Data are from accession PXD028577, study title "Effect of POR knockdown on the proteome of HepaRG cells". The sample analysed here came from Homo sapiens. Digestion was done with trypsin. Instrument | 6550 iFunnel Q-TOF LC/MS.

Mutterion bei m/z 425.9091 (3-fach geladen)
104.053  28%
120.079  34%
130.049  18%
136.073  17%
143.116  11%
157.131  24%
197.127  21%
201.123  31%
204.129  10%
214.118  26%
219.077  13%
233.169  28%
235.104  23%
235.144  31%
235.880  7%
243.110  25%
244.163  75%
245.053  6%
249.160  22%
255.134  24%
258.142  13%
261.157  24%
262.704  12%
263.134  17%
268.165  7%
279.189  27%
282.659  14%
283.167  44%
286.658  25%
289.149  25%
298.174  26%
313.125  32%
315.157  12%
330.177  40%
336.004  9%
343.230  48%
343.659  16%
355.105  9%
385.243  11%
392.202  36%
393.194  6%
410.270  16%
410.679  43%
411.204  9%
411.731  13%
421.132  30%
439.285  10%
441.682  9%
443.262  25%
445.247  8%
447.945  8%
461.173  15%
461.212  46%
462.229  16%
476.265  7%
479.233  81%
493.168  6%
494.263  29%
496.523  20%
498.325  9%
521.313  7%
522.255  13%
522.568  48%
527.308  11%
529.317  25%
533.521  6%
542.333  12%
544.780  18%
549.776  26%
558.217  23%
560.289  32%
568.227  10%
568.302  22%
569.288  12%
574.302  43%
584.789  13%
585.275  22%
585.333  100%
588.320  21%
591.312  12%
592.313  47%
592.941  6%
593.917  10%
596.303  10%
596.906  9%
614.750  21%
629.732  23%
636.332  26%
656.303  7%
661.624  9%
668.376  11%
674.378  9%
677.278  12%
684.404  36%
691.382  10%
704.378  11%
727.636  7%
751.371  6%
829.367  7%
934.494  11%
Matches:
  FLMSLVNQVPK (confidence 99%)
Mods: none; Formula: C59H98N14O15S; Calculated mass: 1274.7057 Da; Explained intensity: 30%; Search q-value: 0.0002; Order taken from the database: F1-L2, N7-Q8, P10-K11
Fragment matches: Imm-M (104.053), Imm-F (120.079), a2+ (233.169), y2+ (244.163), b2+ (261.157), y3+ (343.230), b3+ (392.202), internal LMSL (445.247), b4+ (479.233), y5-NH3+ (568.302), b5-H2O+ (574.302), y5+ (585.333), b5+ (592.313), y6+ (684.404), b6+ (691.382)